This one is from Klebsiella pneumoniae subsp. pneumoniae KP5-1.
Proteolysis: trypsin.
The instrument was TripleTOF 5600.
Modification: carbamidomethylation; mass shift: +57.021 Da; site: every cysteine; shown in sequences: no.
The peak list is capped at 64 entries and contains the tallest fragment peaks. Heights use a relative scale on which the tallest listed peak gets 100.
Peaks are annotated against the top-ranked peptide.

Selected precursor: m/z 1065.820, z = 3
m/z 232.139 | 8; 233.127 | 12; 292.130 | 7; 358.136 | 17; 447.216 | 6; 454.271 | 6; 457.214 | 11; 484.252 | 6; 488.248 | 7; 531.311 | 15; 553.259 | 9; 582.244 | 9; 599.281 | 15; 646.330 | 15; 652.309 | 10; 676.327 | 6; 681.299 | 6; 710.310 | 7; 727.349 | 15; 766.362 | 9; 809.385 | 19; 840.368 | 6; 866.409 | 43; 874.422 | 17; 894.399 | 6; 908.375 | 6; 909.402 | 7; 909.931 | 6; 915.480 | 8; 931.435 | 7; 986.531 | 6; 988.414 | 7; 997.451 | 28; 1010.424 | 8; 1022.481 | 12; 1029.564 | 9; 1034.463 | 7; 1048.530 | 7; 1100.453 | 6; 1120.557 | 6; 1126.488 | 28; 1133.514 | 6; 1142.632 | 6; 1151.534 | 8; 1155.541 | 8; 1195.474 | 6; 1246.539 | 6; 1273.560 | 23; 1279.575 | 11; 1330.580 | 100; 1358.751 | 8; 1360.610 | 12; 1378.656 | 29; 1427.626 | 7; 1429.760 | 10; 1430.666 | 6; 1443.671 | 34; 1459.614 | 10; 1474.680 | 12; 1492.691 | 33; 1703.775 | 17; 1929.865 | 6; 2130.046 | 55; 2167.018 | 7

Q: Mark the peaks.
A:
232.139 → y(2)
292.130 → int(YQ)
358.136 → b(3)
447.216 → int(LGFE)
488.248 → int(NPYL)
531.311 → y(4)
582.244 → b(6)-NH3
599.281 → b(6)
646.330 → y(5)
710.310 → b(8)-NH3
727.349 → b(8)
809.385 → y(6)
866.409 → y(7)
874.422 → b(9)
909.402 → y(15) 2+
931.435 → b(10)
988.414 → b(11)
997.451 → y(8)
1126.488 → y(9)
1133.514 → b(12)-H2O
1151.534 → b(12)
1273.560 → y(10)
1279.575 → b(13)
1330.580 → y(11)
1360.610 → b(14)-H2O
1378.656 → b(14)
1443.671 → y(12)
1474.680 → b(15)-H2O
1492.691 → b(15)
1703.775 → y(14)

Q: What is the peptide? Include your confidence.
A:
- NDQLGAGAFGGYQVNPYLGFEMGYDWLGR: 0.99